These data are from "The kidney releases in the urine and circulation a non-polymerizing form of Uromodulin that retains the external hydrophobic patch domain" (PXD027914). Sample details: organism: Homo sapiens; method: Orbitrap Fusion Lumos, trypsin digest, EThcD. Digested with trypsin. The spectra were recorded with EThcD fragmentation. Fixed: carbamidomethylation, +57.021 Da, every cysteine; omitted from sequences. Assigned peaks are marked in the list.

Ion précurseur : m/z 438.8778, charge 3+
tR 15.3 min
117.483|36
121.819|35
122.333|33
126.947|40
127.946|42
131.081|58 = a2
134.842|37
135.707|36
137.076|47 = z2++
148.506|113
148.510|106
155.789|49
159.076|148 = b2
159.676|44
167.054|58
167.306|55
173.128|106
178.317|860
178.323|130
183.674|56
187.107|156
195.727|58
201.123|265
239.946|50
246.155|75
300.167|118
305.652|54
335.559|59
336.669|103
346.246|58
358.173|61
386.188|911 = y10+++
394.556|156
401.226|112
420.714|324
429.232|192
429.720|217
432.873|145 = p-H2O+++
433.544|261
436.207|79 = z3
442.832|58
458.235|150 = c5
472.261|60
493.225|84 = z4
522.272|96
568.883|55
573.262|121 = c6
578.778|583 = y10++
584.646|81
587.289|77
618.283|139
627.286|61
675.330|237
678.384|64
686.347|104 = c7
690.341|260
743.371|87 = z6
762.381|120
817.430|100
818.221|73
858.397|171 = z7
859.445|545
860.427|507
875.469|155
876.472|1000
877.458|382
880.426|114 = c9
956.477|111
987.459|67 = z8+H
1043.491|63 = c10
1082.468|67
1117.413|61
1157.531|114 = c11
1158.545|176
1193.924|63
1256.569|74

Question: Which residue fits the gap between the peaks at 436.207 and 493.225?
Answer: Subtraction gives 57.018, which matches the residue mass of glycine (G) (57.021).

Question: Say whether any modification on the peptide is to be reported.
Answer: None.

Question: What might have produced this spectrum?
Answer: GTPGQDLHGYNR
Match confidence: very high, 99%
Lower-ranked matches: -